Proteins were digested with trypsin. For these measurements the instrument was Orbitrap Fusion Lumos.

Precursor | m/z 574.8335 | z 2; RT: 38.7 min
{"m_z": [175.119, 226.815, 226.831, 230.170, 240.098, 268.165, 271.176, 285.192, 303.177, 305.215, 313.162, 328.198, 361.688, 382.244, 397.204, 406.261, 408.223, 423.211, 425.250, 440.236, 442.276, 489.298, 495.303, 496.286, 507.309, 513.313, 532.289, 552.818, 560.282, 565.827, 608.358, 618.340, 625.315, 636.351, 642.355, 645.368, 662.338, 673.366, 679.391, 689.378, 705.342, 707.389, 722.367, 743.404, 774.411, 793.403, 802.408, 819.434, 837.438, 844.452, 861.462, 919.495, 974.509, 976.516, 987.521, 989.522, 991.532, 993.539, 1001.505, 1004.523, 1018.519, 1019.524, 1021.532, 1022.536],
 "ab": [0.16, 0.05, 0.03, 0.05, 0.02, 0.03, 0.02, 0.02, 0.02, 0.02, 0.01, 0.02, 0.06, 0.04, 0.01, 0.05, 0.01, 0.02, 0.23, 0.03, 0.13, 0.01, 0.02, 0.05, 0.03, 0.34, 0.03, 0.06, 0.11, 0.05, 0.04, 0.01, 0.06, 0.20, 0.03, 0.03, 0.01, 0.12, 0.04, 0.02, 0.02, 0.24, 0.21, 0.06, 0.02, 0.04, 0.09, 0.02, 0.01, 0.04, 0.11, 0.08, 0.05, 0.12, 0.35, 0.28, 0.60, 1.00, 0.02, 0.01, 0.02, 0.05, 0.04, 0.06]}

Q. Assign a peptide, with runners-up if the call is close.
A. [TMTpro]-TTEAPGLR, confident

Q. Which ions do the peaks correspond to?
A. 175.119 -> y1 +R, 442.276 -> y4 +PGL, 513.313 -> y5 +A, 642.355 -> y6 +E, 743.404 -> y7 +T, 406.261 -> b1 +[TMTpro]-T, 507.309 -> b2 +T, 636.351 -> b3 +E, 707.389 -> b4 +A, 861.462 -> b6 +PG, 271.176 -> y2-NH3, 328.198 -> y3-NH3, 425.250 -> y4-NH3, 496.286 -> y5-NH3, 489.298 -> b2-H2O, 618.340 -> b3-H2O, 689.378 -> b4-H2O, 608.358 -> a3, 679.391 -> a4, 565.827 -> prec-H2O 2+, 268.165 -> internal PGL, 305.215 -> whole tag

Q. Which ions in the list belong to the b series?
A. b1, b2, b3, b4 and b6.

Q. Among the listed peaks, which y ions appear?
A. y1, y4, y5, y6 and y7.

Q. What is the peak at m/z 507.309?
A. Peak at m/z 507.309, assigned b2: the first 2 residues (TT), charge 1+.

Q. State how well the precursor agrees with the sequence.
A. Calculation gives m/z 574.8334, hence an error of +0.2 ppm.